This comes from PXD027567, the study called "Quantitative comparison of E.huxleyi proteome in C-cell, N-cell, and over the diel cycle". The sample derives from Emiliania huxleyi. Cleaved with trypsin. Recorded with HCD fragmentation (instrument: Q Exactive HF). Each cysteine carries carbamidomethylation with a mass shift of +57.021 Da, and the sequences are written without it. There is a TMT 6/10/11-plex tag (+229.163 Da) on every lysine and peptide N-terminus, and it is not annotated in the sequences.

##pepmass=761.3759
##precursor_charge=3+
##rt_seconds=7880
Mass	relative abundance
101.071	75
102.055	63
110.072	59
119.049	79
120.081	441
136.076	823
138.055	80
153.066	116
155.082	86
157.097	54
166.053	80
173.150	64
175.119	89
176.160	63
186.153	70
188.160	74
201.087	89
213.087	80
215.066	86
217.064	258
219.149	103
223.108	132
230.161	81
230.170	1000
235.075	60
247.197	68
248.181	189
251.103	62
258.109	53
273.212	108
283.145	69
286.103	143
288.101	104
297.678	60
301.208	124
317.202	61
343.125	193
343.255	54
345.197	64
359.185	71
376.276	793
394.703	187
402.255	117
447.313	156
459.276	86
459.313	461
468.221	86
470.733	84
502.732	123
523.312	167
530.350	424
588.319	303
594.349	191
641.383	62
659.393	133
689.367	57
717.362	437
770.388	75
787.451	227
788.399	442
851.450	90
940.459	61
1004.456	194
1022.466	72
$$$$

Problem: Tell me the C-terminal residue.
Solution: Lysine (K)

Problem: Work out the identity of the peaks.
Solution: {"imm(E)": 102.055, "imm(F)": 120.081, "imm(Y)": 136.076, "int. VG": 157.097, "int. EA": 201.087, "int. M[Oxidation]S-H2O": 217.064, "int. SY-CO": 223.108, "intact tag": 230.170, "int. M[Oxidation]S": 235.075, "int. SY": 251.103, "int. GAE": 258.109, "a1": 273.212, "y3(2+)": 297.678, "b1": 301.208, "y1": 376.276, "b2": 402.255, "b3": 459.276, "y2-CH4SO": 459.313, "y2": 523.312, "y3-CH4SO": 530.350, "b4": 588.319, "y3": 594.349, "y4-CH4SO": 659.393, "a5": 689.367, "b5": 717.362, "b6-H2O": 770.388, "y6-CH4SO": 787.451, "b6": 788.399, "y6": 851.450, "b8-H2O": 1004.456, "b8": 1022.466}

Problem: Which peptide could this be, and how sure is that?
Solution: {"ATGEEAM[Oxidation]SYFVGAEAM[Oxidation]K": 0.99}

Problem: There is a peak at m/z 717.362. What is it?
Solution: For m/z 717.362, the assignment is b5: the first 5 residues (ATGEE), charge 1+.

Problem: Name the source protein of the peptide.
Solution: SnoaL-like domain-containing protein (EMIHUDRAFT_443720, R1CQ20), residues 142 to 158; number of other genes with the same peptide: 2.